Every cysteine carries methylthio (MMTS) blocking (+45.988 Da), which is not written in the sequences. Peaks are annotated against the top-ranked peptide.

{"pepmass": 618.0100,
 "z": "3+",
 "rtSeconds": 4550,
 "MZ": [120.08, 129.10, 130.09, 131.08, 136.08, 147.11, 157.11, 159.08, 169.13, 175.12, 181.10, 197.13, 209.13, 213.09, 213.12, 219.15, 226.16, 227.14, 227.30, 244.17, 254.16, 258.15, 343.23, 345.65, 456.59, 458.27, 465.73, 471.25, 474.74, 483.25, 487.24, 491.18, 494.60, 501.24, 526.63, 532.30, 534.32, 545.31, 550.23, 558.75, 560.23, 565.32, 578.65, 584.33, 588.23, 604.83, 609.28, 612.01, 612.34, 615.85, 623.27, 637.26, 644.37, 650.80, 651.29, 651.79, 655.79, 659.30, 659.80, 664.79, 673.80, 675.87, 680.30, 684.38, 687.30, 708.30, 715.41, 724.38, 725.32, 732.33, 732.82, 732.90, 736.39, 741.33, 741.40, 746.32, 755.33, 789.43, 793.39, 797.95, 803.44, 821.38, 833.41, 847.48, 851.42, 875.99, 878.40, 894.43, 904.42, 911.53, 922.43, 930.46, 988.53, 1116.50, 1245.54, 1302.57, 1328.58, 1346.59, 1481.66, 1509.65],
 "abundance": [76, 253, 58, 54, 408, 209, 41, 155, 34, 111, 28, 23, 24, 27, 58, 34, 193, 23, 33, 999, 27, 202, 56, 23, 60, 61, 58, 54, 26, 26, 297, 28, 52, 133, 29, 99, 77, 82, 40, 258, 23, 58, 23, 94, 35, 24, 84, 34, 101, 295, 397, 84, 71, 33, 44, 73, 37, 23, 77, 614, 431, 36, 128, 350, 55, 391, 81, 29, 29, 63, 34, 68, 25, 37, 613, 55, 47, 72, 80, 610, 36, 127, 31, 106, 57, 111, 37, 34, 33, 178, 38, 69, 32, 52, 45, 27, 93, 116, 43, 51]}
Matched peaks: {"y1+": 175.12, "y4+": 458.27, "y5+": 545.31, "y6+": 644.37, "y7+": 715.41, "y9+": 911.53, "y10++": 534.32, "y11++": 615.85, "y12++": 684.38, "y13++": 741.40, "y14++": 797.95, "y14+++": 532.30, "y15++": 847.48, "y15+++": 565.32, "y16++": 875.99, "y16+++": 584.33, "b2+": 159.08, "b3+": 258.15, "b8++": 471.25, "b11++": 604.83, "y1-H2O+": 157.11, "y12-NH3++": 675.87, "y13-NH3++": 732.90, "y14-NH3++": 789.43, "a2+": 131.08, "parent-H2O+++": 612.01, "parent-NH3+++": 612.34, "Y immonium": 136.08}
Proposed sequence: TGVLNHYRPVAVSPSVR
Confidence: confident, 99%
Other possibilities: n/a
Modified residues: none
Measured neutral mass: 1851.008 Da
Residues whose order the peaks leave open: P9-V10, P14-V16

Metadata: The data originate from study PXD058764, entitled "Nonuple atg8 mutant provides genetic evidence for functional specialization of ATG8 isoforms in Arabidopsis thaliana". The sample material stems from Arabidopsis thaliana. Conditions of this sample: strain: Col-0; material: seedlings, 7-day-old; extract: streptavidin pull-down of biotinylated proteins, on-bead trypsin digest. Cleaved with trypsin. How were the spectra acquired? On Orbitrap Exploris 480, using HCD.